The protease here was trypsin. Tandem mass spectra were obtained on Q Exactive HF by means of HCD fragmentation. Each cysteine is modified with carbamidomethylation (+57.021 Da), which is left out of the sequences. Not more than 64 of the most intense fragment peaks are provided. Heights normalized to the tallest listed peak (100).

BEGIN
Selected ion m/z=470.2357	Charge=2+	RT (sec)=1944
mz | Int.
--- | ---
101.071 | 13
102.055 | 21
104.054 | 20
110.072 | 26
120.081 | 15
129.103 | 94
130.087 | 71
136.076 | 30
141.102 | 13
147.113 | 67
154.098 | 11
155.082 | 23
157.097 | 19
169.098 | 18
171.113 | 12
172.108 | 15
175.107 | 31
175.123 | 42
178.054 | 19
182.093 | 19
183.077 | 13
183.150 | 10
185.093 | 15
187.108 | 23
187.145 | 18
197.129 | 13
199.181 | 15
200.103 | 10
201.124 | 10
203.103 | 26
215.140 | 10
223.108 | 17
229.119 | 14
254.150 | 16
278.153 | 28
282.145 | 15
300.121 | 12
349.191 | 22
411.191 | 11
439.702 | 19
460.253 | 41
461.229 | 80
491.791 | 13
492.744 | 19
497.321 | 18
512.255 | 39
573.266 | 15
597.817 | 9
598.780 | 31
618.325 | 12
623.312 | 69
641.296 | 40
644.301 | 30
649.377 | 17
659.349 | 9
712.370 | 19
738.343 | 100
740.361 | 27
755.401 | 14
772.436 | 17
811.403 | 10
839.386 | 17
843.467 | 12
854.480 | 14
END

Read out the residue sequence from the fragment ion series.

Precursor: m/z 470.2357; charge: 2+; neutral mass: 938.457 Da.

y series, C-terminal residue first, counted from water plus a proton (19.018):
y1 147.113: +128.095 = K
y2 278.153: +131.040 = M
y3 349.191: +71.038 = A
y4 512.255: +163.064 = Y
y5 641.296: +129.041 = E
y6 740.361: +99.065 = V
y7 811.403: +71.042 = A
The whole peptide (MH+) lies 128.06 above the last y ion, matching Q

Spectrum assigned to QAVEYAMK (calc. 938.453 Da).

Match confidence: confident
Ion assignments: 101.071: a1, 102.055: imm(E), 104.054: imm(M), 129.103: y1-H2O, 130.087: y1-NH3, 136.076: imm(Y), 147.113: y1, 172.108: a2, 182.093: b2-H2O, 183.077: b2-NH3, 200.103: b2, 278.153: y2, 282.145: b3-NH3, 349.191: y3, 411.191: b4-NH3, 461.229: precursor-H2O++, 512.255: y4, 573.266: b5-H2O, 641.296: y5, 644.301: b6-H2O, 740.361: y6, 811.403: y7